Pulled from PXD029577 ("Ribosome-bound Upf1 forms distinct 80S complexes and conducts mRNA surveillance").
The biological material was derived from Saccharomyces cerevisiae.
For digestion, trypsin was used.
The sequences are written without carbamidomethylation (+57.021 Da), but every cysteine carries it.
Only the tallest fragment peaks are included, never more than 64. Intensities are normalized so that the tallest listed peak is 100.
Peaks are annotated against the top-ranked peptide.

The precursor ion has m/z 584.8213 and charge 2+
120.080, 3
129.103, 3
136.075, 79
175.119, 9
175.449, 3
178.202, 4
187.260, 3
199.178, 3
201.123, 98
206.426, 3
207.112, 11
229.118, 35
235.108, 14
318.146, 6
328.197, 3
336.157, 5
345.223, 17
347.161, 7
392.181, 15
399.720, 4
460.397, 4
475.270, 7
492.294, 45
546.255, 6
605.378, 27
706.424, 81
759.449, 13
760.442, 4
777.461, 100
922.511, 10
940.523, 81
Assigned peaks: 175.119: y1 +R, 345.223: y3 +GL, 492.294: y4 +F, 605.378: y5 +I, 706.424: y6 +T, 777.461: y7 +A, 940.523: y8 +Y, 229.118: b2 +DL, 392.181: b3 +Y, 328.197: y3-NH3, 475.270: y4-NH3, 759.449: y7-H2O, 922.511: y8-H2O, 546.255: b5-H2O, 201.123: a2, 207.112: int YA-CO, 235.108: int YA, 318.146: int YAT-H2O, 336.157: int YAT, 120.080: imm(F), 136.075: imm(Y)
Match: DLYATIFGLR
Estimated probability: 0.99
Could also be: none
Mods: none
Molecular formula: C55H85N13O15
Monoisotopic mass: 1167.6288 Da
Precursor error: -0.7 ppm
Explained intensity: 95%
Bond coverage: 7 of 9
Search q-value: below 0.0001
Measured neutral mass: 1167.628 Da
Residues the ladder does not order: D1-L2, G8-L9